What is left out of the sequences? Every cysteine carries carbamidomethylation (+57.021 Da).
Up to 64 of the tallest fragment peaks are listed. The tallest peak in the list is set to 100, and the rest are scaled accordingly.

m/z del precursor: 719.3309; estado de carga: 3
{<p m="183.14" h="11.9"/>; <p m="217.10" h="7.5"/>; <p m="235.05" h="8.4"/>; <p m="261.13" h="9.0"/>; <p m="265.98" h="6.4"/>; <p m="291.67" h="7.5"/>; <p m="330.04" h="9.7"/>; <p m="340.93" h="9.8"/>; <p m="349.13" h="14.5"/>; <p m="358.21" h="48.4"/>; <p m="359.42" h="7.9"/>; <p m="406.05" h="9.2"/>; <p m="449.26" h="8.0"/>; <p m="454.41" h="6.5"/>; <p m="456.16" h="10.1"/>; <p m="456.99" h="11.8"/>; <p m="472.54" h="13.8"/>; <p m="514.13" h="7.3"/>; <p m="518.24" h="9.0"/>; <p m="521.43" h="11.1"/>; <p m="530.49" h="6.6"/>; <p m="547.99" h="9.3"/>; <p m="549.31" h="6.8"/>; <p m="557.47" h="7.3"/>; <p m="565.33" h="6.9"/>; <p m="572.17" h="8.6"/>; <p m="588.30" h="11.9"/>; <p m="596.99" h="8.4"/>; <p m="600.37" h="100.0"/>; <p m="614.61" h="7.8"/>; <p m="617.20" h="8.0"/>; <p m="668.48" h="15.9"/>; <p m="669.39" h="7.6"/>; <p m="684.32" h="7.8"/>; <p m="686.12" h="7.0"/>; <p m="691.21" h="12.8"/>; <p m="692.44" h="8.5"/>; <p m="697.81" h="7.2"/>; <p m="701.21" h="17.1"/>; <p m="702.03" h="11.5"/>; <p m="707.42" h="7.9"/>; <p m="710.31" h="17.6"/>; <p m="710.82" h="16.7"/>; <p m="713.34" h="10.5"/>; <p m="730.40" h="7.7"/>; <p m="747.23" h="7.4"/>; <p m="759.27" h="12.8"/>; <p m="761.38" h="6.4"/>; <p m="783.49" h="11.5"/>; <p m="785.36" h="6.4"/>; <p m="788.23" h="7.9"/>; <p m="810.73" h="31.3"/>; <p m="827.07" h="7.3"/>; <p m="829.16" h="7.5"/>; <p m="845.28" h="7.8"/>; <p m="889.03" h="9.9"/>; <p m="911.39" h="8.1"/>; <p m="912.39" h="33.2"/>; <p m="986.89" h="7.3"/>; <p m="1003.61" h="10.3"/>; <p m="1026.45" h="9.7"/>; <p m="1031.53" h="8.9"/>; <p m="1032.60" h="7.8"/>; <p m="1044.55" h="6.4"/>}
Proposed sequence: RMPSQPLTDSMEDFYPNK - 0.99
Modified residues: none
Monoisotopic mass: 2154.9714 Da
Precursor error: -0.3 ppm
Protein: Leucine-rich repeat and calponin homology domain-containing protein 2 (Lrch2, Q3UMG5)
Position in protein: 332-349
Taxon: Mus musculus
Explained peaks:
261.13	y2
358.21	y3
521.43	y4
668.48	y5
783.49	y6
912.39	y7
730.40	y12(2+)
472.54	b4
600.37	b5
810.73	b7
406.05	b7(2+)
911.39	b8
514.13	b9(2+)
454.41	b4-H2O
1026.45	b9 or y8-NH3
669.39	y5 isotope

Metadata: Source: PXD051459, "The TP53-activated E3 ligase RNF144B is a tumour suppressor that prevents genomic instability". organism=Mus musculus. Sample conditions: material: oncogene-expressing (E1A, HRas G12V) mouse embryonic fibroblasts; genotype: Rnf144b knockdown (shRNA); medium: DMEM with 10% FBS. Cleavage enzyme: trypsin. Mass spectrometer: Orbitrap Eclipse. Fragmentation method: HCD. Fragment m/z values are accurate only to about 0.5.